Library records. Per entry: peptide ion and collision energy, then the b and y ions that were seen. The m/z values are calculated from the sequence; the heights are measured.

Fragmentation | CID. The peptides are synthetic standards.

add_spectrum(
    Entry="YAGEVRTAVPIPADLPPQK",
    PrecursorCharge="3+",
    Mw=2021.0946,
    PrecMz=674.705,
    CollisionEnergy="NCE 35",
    mz=np.array([235.108, 235.142, 275.171, 291.684, 292.129, 349.198, 372.224, 389.198, 421.172, 424.717, 433.243, 469.277, 474.251, 520.240, 522.777, 538.311, 579.319, 582.361, 587.845, 623.364, 627.846, 663.364, 697.388, 720.878, 751.938, 768.425, 777.389, 777.420, 801.472, 848.426, 865.478, 874.473, 894.504, 930.023, 938.502, 947.495, 978.562, 1044.547, 1075.615, 1157.631, 1174.683, 1325.721, 1346.768, 1502.869, 1747.938]),
    RelativeIntensity=np.array([2, 2, 1, 1, 1, 1, 2, 1, 3, 7, 100, 29, 15, 2, 18, 26, 43, 9, 7, 18, 4, 23, 7, 7, 4, 8, 30, 30, 7, 9, 71, 5, 19, 3, 5, 41, 2, 1, 16, 32, 1, 1, 1, 1, 1]),
    ann=["b2", "y4(2+)", "y2", "y5(2+)", "b3", "y6(2+)", "y3", "b7(2+)", "b4", "b8(2+)", "y8(2+)", "y4", "b9(2+)", "b5", "b10(2+)", "y10(2+)", "b11(2+)", "y5", "y11(2+)", "y12(2+)", "b12(2+)", "b13(2+)", "y6", "b14(2+)", "y14(2+)", "y7", "b7", "b15(2+)", "y15(2+)", "b8", "y8", "b17(2+)", "y17(2+)", "y18(2+)", "b18(2+)", "b9", "y9", "b10", "y10", "b11", "y11", "b13", "y13", "y14", "b17"]
)

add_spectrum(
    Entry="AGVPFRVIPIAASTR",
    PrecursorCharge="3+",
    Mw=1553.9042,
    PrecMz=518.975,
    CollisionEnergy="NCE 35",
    mz=np.array([175.119, 182.103, 228.134, 253.140, 276.167, 325.187, 358.208, 363.199, 364.216, 414.751, 420.758, 434.236, 464.285, 469.285, 472.255, 505.273, 525.827, 542.335, 561.345, 596.864, 615.870, 618.357, 628.357, 640.380, 664.396, 690.904, 715.410, 727.425, 742.441, 828.494, 840.509, 927.562, 937.562, 1050.646, 1121.683]),
    RelativeIntensity=np.array([3, 1, 5, 3, 2, 1, 100, 8, 8, 4, 66, 18, 4, 15, 5, 32, 2, 2, 29, 10, 2, 6, 4, 13, 78, 5, 73, 8, 3, 1, 31, 1, 1, 1, 1]),
    ann=["y1", "y3(2+)", "b3", "y5(2+)", "y2", "b4", "y7(2+)", "y3", "b7(2+)", "y8(2+)", "b8(2+)", "y4", "y9(2+)", "b9(2+)", "b5", "y5", "b10(2+)", "y10(2+)", "b11(2+)", "b12(2+)", "y11(2+)", "y6", "b6", "b13(2+)", "y12(2+)", "b14(2+)", "y7", "b7", "y14(2+)", "y8", "b8", "y9", "b9", "b10", "b11"]
)

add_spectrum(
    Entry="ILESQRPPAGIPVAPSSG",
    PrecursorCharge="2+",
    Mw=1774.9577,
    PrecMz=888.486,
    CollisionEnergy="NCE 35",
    mz=np.array([250.103, 347.156, 356.218, 418.193, 443.250, 517.262, 525.291, 571.309, 581.833, 603.336, 614.314, 630.359, 667.365, 679.893, 710.881, 715.412, 727.398, 727.410, 763.938, 775.402, 784.420, 807.454, 824.462, 850.970, 921.515, 952.510, 992.552, 1049.563, 1049.574, 1162.658, 1205.664, 1259.711, 1333.722, 1358.779, 1420.754, 1429.816, 1549.797]),
    RelativeIntensity=np.array([1, 16, 1, 10, 1, 1, 1, 2, 1, 1, 64, 1, 1, 2, 7, 7, 31, 31, 2, 6, 5, 5, 4, 8, 1, 1, 6, 32, 32, 100, 10, 1, 1, 26, 3, 43, 1]),
    ann=["y3", "y4", "b3", "y5", "b4", "y6", "b10(2+)", "b5", "b11(2+)", "y13(2+)", "y7", "b12(2+)", "y14(2+)", "b13(2+)", "y15(2+)", "b14(2+)", "y8", "b6", "b15(2+)", "y16(2+)", "y9", "b16(2+)", "b7", "b17(2+)", "b8", "y11", "b9", "y12", "b10", "b11", "y13", "b12", "y14", "b13", "y15", "b14", "y16"]
)

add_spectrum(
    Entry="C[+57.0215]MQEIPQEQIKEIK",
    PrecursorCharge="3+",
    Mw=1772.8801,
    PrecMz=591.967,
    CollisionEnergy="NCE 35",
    mz=np.array([195.123, 259.171, 260.197, 292.078, 389.239, 420.137, 444.263, 508.293, 517.334, 549.180, 556.819, 613.361, 630.419, 662.264, 677.882, 693.331, 741.912, 757.853, 759.316, 807.432, 814.395, 887.375, 887.520, 1015.578, 1016.418, 1112.631, 1144.476, 1225.715, 1257.560, 1354.758]),
    RelativeIntensity=np.array([1, 1, 14, 10, 2, 9, 1, 2, 3, 15, 91, 28, 2, 17, 38, 2, 100, 22, 5, 7, 3, 3, 3, 1, 1, 3, 1, 1, 1, 1]),
    ann=["y3(2+)", "y4(2+)", "y2", "b2", "y3", "b3", "y7(2+)", "y8(2+)", "y4", "b4", "y9(2+)", "y10(2+)", "y5", "b5", "y11(2+)", "b11(2+)", "y12(2+)", "b12(2+)", "b6", "y13(2+)", "b13(2+)", "b7", "y7", "y8", "b8", "y9", "b9", "y10", "b10", "y11"]
)

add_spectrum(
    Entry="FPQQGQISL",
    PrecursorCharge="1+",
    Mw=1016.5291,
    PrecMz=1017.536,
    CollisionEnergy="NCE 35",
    mz=np.array([332.218, 373.187, 460.277, 501.246, 517.298, 558.267, 645.357, 686.326, 773.415, 799.410, 870.468, 886.442]),
    RelativeIntensity=np.array([1, 5, 1, 19, 1, 9, 12, 44, 14, 100, 22, 29]),
    ann=["y3", "b3", "y4", "b4", "y5", "b5", "y6", "b6", "y7", "b7", "y8", "b8"]
)

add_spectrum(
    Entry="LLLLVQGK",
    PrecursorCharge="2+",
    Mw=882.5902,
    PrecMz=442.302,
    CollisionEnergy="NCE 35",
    mz=np.array([147.113, 204.134, 227.175, 329.218, 332.193, 340.259, 385.760, 431.261, 453.344, 544.345, 552.412, 657.429, 680.471, 737.492, 770.513]),
    RelativeIntensity=np.array([1, 2, 38, 4, 4, 16, 1, 20, 5, 26, 3, 100, 2, 1, 3]),
    ann=["y1", "y2", "b2", "y6(2+)", "y3", "b3", "y7(2+)", "y4", "b4", "y5", "b5", "y6", "b6", "b7", "y7"]
)

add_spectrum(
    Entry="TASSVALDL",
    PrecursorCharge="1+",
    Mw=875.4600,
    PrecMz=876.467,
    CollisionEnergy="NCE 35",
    mz=np.array([247.129, 260.124, 347.156, 360.213, 431.250, 446.225, 517.262, 530.318, 617.350, 630.346, 704.383, 745.373, 775.420]),
    RelativeIntensity=np.array([1, 1, 1, 1, 4, 12, 17, 5, 6, 39, 12, 100, 1]),
    ann=["y2", "b3", "b4", "y3", "y4", "b5", "b6", "y5", "y6", "b7", "y7", "b8", "y8"]
)

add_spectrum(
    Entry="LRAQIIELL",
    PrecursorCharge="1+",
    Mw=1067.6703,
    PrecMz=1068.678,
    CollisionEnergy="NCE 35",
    mz=np.array([341.230, 374.229, 469.288, 487.313, 582.372, 600.397, 695.456, 728.455, 799.492, 824.499, 937.583, 955.594]),
    RelativeIntensity=np.array([3, 1, 6, 1, 7, 1, 11, 1, 1, 98, 31, 100]),
    ann=["b3", "y3", "b4", "y4", "b5", "y5", "b6", "y6", "y7", "b7", "b8", "y8"]
)

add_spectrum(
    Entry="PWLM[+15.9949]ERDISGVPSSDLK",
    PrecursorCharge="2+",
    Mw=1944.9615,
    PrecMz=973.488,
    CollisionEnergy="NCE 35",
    mz=np.array([284.139, 375.224, 397.223, 445.235, 462.256, 501.777, 529.260, 544.259, 549.288, 559.290, 572.776, 601.287, 637.341, 646.341, 650.821, 673.301, 699.348, 701.862, 742.864, 745.409, 775.380, 786.380, 802.430, 829.403, 843.893, 889.463, 900.435, 924.962, 944.429, 1002.547, 1057.514, 1117.573, 1144.546, 1201.567, 1273.675, 1300.635, 1397.688, 1402.717, 1484.720, 1549.753, 1571.752, 1662.837, 1686.779, 1799.863]),
    RelativeIntensity=np.array([1, 2, 1, 1, 2, 1, 1, 1, 3, 1, 1, 2, 3, 82, 3, 2, 2, 1, 1, 4, 2, 1, 9, 3, 25, 13, 14, 6, 16, 13, 9, 4, 6, 5, 11, 100, 1, 2, 1, 1, 2, 1, 25, 2]),
    ann=["b2", "y3", "b3", "y9(2+)", "y4", "y10(2+)", "b8(2+)", "b4", "y5", "y11(2+)", "b9(2+)", "b10(2+)", "y12(2+)", "y6", "b11(2+)", "b5", "b12(2+)", "y13(2+)", "b13(2+)", "y7", "y14(2+)", "b14(2+)", "y8", "b6", "b15(2+)", "y9", "b16(2+)", "y16(2+)", "b7", "y10", "b8", "y11", "b9", "b10", "y12", "b11", "b12", "y13", "b13", "y14", "b14", "y15", "b15", "b16"]
)

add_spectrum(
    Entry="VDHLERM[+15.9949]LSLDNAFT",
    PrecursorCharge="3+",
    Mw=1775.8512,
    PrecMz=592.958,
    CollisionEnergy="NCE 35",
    mz=np.array([215.103, 233.126, 267.134, 338.171, 352.162, 375.698, 449.216, 452.214, 465.246, 505.758, 549.274, 567.241, 594.288, 605.816, 663.330, 680.325, 720.351, 750.389, 755.870, 767.357, 829.404, 839.399, 897.425, 1010.509, 1097.541, 1210.625, 1325.652]),
    RelativeIntensity=np.array([1, 1, 3, 1, 1, 1, 1, 1, 1, 5, 7, 1, 1, 1, 4, 1, 6, 1, 79, 1, 100, 1, 1, 1, 1, 1, 1]),
    ann=["b2", "b4(2+)", "y2", "y3", "b3", "b6(2+)", "b7(2+)", "y4", "b4", "b8(2+)", "b9(2+)", "y5", "b5", "b10(2+)", "b11(2+)", "y6", "b12(2+)", "b6", "b13(2+)", "y7", "b14(2+)", "y14(2+)", "b7", "b8", "b9", "b10", "b11"]
)

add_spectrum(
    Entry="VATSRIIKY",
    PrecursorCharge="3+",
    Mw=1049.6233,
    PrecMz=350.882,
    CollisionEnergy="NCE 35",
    mz=np.array([171.113, 182.081, 212.134, 258.150, 268.676, 272.160, 310.176, 314.692, 359.193, 371.235, 390.242, 423.260, 435.282, 440.766, 476.285, 515.294, 536.344, 628.378, 692.445, 741.462, 779.477]),
    RelativeIntensity=np.array([10, 1, 1, 1, 1, 1, 1, 1, 1, 1, 2, 1, 1, 100, 33, 1, 1, 1, 1, 1, 1]),
    ann=["b2", "y1", "y3(2+)", "b5(2+)", "y4(2+)", "b3", "y2", "b6(2+)", "b4", "b7(2+)", "y6(2+)", "y3", "b8(2+)", "y7(2+)", "y8(2+)", "b5", "y4", "b6", "y5", "b7", "y6"]
)

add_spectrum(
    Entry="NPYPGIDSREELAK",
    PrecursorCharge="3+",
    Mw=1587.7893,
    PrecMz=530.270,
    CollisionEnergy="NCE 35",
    mz=np.array([166.121, 212.103, 218.150, 295.163, 331.234, 373.214, 375.166, 416.730, 460.277, 472.219, 474.243, 559.296, 565.267, 589.319, 607.822, 629.789, 642.325, 686.331, 689.354, 721.849, 737.880, 745.420, 757.352, 832.452, 844.384, 947.479, 1060.563, 1117.585]),
    RelativeIntensity=np.array([1, 4, 1, 1, 2, 1, 11, 38, 22, 3, 13, 3, 1, 1, 100, 3, 3, 3, 22, 7, 4, 3, 11, 2, 3, 1, 1, 1]),
    ann=["y3(2+)", "b2", "y2", "y5(2+)", "y3", "y6(2+)", "b3", "y7(2+)", "y4", "b4", "y8(2+)", "y10(2+)", "b10(2+)", "y5", "y11(2+)", "b11(2+)", "b6", "b12(2+)", "y12(2+)", "b13(2+)", "y13(2+)", "y6", "b7", "y7", "b8", "y8", "y9", "y10"]
)